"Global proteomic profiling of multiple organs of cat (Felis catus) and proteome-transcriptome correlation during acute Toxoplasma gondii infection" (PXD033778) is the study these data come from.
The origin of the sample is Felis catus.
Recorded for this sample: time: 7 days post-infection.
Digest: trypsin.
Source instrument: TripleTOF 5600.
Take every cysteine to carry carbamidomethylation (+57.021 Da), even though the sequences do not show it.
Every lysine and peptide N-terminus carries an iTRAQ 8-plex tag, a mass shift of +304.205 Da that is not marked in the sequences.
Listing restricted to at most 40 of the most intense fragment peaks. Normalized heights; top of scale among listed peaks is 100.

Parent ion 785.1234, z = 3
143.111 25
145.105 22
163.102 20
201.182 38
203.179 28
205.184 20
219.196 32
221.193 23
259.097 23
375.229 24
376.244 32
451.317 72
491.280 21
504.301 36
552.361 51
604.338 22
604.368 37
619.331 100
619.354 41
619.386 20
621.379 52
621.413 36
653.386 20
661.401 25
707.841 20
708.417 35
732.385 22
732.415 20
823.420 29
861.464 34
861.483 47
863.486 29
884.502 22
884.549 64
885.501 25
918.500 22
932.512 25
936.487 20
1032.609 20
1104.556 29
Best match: ADLGALELWRTSDLGK
Probability correct: 0.90
Modifications: only the fixed ones
Molecular formula: C91[13C]14H173N27[15N]2O31
Monoisotopic mass: 2352.3263 Da
Residues whose order the peaks leave open: G4-A5, L6-D13, L14-G15
Matched peaks: 376.244 = b1, 451.317 = y1, 491.280 = b2, 604.368 = b3, 621.413 = y3, 732.415 = b5